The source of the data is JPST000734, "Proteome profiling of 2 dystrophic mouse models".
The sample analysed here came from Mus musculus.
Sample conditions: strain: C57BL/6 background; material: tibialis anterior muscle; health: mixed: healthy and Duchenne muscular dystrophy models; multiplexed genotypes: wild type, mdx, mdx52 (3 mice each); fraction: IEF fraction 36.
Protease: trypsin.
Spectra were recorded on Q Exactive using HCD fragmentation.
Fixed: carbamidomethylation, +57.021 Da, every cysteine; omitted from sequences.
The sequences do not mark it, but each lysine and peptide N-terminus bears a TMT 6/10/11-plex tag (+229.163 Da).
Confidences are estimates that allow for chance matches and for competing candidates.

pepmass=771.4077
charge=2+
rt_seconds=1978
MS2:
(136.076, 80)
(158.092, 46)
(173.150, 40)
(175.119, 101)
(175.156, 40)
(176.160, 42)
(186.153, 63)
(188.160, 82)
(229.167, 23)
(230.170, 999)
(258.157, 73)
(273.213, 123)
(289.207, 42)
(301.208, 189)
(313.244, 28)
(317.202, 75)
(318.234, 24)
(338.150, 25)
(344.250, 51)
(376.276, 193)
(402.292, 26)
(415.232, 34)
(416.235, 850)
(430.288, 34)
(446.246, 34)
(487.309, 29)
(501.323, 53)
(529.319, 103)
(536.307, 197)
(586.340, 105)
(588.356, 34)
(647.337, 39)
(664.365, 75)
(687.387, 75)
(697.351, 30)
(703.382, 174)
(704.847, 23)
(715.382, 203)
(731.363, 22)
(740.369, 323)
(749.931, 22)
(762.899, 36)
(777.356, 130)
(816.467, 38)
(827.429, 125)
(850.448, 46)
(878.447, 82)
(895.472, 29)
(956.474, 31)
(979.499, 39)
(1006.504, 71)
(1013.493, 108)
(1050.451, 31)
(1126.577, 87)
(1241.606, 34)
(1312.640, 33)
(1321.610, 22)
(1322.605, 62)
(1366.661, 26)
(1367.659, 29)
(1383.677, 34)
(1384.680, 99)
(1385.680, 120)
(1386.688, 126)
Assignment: ADIGEYQCK (confidence 0.99)
Modifications: only the fixed ones
Elemental formula: C61[13C]8H110N14[15N]2O21S
Precursor error: +3.1 ppm
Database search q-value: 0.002
Species: Mus musculus
Neutral mass: 1540.801 Da
Fragment matches:
| m/z | ion |
|---|---|
| 136.076 | Imm-Y |
| 230.170 | cleaved tag |
| 273.213 | a1 |
| 301.208 | b1 |
| 376.276 | y1 |
| 416.235 | b2 |
| 501.323 | a3 |
| 529.319 | b3 |
| 536.307 | y2 |
| 586.340 | b4 |
| 647.337 | y3-17 |
| 664.365 | y3 |
| 687.387 | a5 |
| 715.382 | b5 |
| 762.899 | precursor-17(2+) |
| 827.429 | y4 |
| 850.448 | a6 |
| 878.447 | b6 |
| 956.474 | y5 |
| 1006.504 | b7 |
| 1013.493 | y6 |
| 1126.577 | y7 |
| 1241.606 | y8 |